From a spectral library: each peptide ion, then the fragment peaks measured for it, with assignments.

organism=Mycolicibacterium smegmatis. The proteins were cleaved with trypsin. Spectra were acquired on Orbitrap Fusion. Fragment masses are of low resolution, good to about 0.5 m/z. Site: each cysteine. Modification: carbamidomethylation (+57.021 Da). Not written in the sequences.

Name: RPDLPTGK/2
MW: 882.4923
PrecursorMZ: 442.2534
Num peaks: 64
129.2 60 a1
130.1 38
136.1 25
147.1 35 y1
157.1 15
158.0 8
169.1 5
175.1 34
176.1 6
178.2 8
181.1 10
182.0 5
186.1 21 y2-H2O
187.1 9
195.2 6
204.1 48 y2
205.1 5
211.1 7
213.1 6
217.2 30
218.2 16
223.1 46
237.2 6 b2-NH3
238.2 5
245.1 7
246.2 10
253.2 27
254.2 13 b2
272.2 14
273.3 10
274.3 10
297.1 10
315.1 9
317.4 10
346.3 7
352.2 16 b3-NH3
369.2 100 b3
370.3 9 b3 isotope
402.2 28 y4
409.4 19
410.3 7
433.3 15 p-H2O 2+
465.2 8 b4-NH3
482.3 97 b4
483.3 16 b4 isotope
515.4 10 y5
519.3 12
538.3 5
539.2 8
581.3 5
616.3 14
633.4 29
634.4 18
636.4 14
638.4 34
652.4 18
680.4 13 b6
709.4 15 y7-H2O or a7
719.4 6 b7-H2O
727.4 5 y7
737.5 16 b7
755.4 13
785.5 19
786.4 10
ID confidence: 99%

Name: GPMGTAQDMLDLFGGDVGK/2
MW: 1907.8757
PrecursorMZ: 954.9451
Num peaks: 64
127.1 55 a2
129.1 32 y1-H2O
130.3 13
136.2 16
141.1 13
147.2 17 y1
155.0 65 b2
157.0 14
159.1 20
172.2 13
173.2 22
175.2 15
183.1 18
185.3 15
186.1 16 y2-H2O
187.1 14
199.2 12
201.2 26
204.2 76 y2
212.1 16
229.1 35
244.1 20
268.1 33 b3-H2O
283.3 15
286.2 29 b3
303.2 50 y3
315.2 15 a4
342.2 15
343.2 21 b4
360.1 21
369.3 21
377.2 28
387.2 15
418.3 15 y4
423.3 13
426.1 19
444.2 15 b5
471.2 15
475.3 44 y5
476.2 15 y5 isotope
497.3 27 b6-H2O
510.2 16
532.3 100 y6
533.3 15 y6 isotope
570.4 12
586.4 17
589.2 12
604.3 12
605.2 17
625.2 14
661.3 16 y7-H2O
679.4 62 y7
741.3 12 b8-NH3
761.4 12
792.4 47 y8
793.6 19 y8 isotope
907.5 25 y9
908.4 13 y9 isotope
927.0 14
1020.6 30 y10
1021.7 13 y10 isotope
1151.6 15 y11
1152.5 13 y11 isotope
1266.7 31 y12
ID confidence: 99%

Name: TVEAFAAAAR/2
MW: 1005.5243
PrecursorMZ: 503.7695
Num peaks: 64
129.1 32
130.1 24
132.0 8
136.1 15
157.0 15 y1-H2O
158.2 8
159.1 100
160.0 7
170.1 20
173.1 49 a2
174.1 9
175.1 14 y1
183.1 10 b2-H2O
184.1 5
185.0 7
187.1 15
199.1 8
201.2 15 b2
215.1 9
225.2 8
229.1 5 y2-NH3
232.2 58
233.2 10
240.0 6
248.2 5
251.2 7
258.1 7
261.2 7
272.1 8
304.3 7
314.2 7
330.2 8 b3
342.2 9
347.3 7
359.2 11
369.2 7
373.1 6 a4
382.7 6
388.2 5 y4
401.1 6
444.1 7
459.2 13 y5
459.9 6
461.2 18
472.4 7
495.4 6
532.3 11
572.4 6
604.2 8
606.4 5 y6
607.4 6
621.3 70
622.3 13
636.3 7
673.2 5
674.3 7
676.4 5
677.4 11 y7
716.3 14
717.2 6
786.5 5
806.5 20 y8
807.5 25
821.4 14
ID confidence: 99%

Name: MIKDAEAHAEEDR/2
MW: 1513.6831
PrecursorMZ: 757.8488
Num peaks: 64
129.1 62
130.1 6
149.0 6
166.1 11
169.1 13
172.1 15
175.1 33 y1
207.1 5
209.1 5
217.1 73 a2
218.0 12
226.3 7
234.2 17
242.2 12
244.1 14
245.1 8
251.1 28
274.2 8
290.3 23 y2
338.2 9
339.2 6
355.2 5 b3-H2O
357.2 5
414.7 15
419.2 12 y3
420.1 5
427.1 8
444.3 5
456.4 5
488.3 16 b4
514.2 8 y9 2+
515.3 9
542.1 5
548.2 9 y4
564.9 9
571.7 7 y10 2+
617.2 5
619.4 31 y5
620.5 6 y5 isotope
627.0 9 y11-H2O 2+
635.9 100 y11 2+
637.3 9
692.5 21 y12 2+
697.3 5
701.9 7
749.1 24 p-H2O 2+
822.3 5
827.3 44 y7
828.3 23 y7 isotope
879.5 5 b8-NH3
919.4 5
956.4 16 y8
957.4 5 y8 isotope
967.4 5 b9
1027.4 30 y9
1028.4 5 y9 isotope
1050.6 8
1096.4 11 b10
1142.5 65 y10
1143.5 19 y10 isotope
1240.5 5
1265.6 13
1270.6 38 y11
1271.7 8 y11 isotope
ID confidence: 99%